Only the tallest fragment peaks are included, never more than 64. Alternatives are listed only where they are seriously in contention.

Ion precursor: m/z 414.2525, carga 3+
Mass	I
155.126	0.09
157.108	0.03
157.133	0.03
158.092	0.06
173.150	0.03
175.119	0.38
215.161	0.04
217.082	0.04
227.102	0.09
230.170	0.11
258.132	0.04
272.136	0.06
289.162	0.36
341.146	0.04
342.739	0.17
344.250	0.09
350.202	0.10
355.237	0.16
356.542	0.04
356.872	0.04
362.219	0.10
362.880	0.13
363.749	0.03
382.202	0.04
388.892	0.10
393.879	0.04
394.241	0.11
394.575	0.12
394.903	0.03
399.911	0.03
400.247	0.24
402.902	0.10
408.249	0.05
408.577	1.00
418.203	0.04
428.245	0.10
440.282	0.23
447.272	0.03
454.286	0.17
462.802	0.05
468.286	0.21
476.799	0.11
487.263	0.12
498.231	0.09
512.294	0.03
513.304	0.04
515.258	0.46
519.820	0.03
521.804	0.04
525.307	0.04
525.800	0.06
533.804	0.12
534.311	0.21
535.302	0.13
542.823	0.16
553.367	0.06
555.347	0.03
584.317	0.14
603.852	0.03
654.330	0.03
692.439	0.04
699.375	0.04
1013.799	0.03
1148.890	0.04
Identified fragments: y1-H2O (157.108), y1-NH3 (158.092), y1 (175.119), int. PE (227.102), cleaved tag (230.170), y4 2+ (258.132), y2-NH3 (272.136), y2 (289.162), int. PEN (341.146), b4-NH3 2+ (355.237), b4 2+ (363.749), precursor-H2O 3+ (408.249), precursor-NH3 3+ (408.577), y3 (418.203), y7 2+ (428.245), b2-NH3 (440.282), b6-NH3 2+ (468.286), b6 2+ (476.799), y4-NH3 (498.231), y4 (515.258), b7-NH3 2+ (525.307), b3-NH3 (553.367), y5-NH3 (654.330)
Possible identities:
#1 (tmt)-RAIRPENR, probability 98%
Elemental formula: C49[13C]4H94N19[15N]O14
Precursor error: -0.5 ppm
Matched intensity: 54%
Cleavages seen: 5 of 7
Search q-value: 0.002
Species: Homo sapiens

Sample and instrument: Organism(s): Homo sapiens. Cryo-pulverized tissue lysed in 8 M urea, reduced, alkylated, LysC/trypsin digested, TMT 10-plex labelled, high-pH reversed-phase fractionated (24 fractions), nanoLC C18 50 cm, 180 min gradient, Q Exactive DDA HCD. Sample conditions: material: lung tissue; clinical group: never-smoker lung adenocarcinoma without EGFR or ALK alteration; extract: tryptic peptides, high-pH reversed-phase fraction, global proteome; fraction: 10. Peptides were produced with trypsin as the protease. How were the spectra acquired? On Q Exactive, using HCD.